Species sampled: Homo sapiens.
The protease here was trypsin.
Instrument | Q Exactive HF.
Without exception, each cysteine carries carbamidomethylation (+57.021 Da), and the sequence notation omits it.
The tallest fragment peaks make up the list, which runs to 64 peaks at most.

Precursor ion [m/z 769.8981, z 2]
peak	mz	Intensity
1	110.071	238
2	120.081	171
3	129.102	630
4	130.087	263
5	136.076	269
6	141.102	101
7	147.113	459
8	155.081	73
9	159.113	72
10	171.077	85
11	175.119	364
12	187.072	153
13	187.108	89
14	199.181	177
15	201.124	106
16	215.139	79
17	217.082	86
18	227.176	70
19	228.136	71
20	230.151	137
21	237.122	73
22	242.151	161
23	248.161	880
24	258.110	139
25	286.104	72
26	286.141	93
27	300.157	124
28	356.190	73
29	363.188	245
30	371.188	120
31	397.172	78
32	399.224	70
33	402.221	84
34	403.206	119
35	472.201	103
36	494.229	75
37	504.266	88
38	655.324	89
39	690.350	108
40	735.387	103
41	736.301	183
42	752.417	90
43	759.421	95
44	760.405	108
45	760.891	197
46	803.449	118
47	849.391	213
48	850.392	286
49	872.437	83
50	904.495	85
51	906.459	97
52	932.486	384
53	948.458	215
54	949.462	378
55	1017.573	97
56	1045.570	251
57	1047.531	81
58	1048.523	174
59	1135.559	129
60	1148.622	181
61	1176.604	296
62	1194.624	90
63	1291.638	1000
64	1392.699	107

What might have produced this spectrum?
LLREYQELMN[Deamidated]TK
Conf.: 99%

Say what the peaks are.
1291.64 b(10) | 248.16 y(2) | 129.10 y(1)-18 | 147.11 y(1) | 932.49 b(7) | 1176.60 b(9) | 136.08 immonium Y | 130.09 y(1)-17 | 1045.57 b(8) | 363.19 y(3) | 760.89 prec-18^2 | 1148.62 a(9) | 199.18 a(2) | 258.11 internal-QE | 230.15 y(2)-18 | 803.45 b(6) | 1392.70 b(11) | 1017.57 a(8) | 217.08 internal-N[Deamidated]T | 904.50 a(7) | 402.22 b(6)^2 | 494.23 y(4) | 227.18 b(2)

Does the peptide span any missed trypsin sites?
Cleavage did not occur after R3; the total is 1.